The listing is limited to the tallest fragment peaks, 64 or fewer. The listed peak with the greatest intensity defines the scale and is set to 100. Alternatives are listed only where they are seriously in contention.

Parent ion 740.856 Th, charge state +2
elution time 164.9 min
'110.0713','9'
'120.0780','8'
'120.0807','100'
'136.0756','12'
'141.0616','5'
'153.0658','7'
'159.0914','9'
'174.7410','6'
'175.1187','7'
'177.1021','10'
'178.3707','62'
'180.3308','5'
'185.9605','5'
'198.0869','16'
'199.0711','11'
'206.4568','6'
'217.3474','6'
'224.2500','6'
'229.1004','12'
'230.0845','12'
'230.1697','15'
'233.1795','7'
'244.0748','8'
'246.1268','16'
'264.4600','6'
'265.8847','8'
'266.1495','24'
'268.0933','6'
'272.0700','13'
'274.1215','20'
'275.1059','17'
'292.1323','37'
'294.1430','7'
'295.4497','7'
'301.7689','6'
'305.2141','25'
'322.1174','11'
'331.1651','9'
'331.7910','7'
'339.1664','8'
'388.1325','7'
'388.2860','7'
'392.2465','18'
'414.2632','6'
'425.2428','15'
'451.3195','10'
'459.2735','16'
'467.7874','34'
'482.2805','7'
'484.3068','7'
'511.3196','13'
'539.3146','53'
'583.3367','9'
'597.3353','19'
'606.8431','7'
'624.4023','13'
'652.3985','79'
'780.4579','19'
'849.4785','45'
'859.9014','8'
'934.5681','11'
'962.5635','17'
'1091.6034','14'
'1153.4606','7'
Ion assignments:
ion	m/z
imm F	120.08
y2-H2O+	274.12
y2+	292.13
intact tag	305.21
b1+	392.25
a2+	511.32
b2+	539.31
a3+	624.40
b3+	652.40
b4+	780.46
b5-H3PO4+	849.48
b6-H3PO4+	962.56
b7-H3PO4+	1091.60
Candidate: [TMTpro]-SFLQS[Phospho]LEC[Carbamidomethyl]L (confidence 0.99)
Mods: a TMTpro tag on the N-terminus, phosphorylation on S5 and carbamidomethylation on C8
Formula: C56[13C]7H103N12[15N]2O22PS
Share of listed intensity explained: 45%
Neutral mass: 1479.697 Da
Peptide ends: one end was not made by the enzyme
Order not fixed by the main ion series: S5-E7, C8-L9

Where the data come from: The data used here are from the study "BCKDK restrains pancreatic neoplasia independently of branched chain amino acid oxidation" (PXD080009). The sample derives from Mus musculus. The sample: material: pancreas tissue; extract: phosphopeptide enrichment (Fe-NTA). Proteins were digested with trypsin. Spectra were recorded on Orbitrap Fusion Lumos using HCD fragmentation.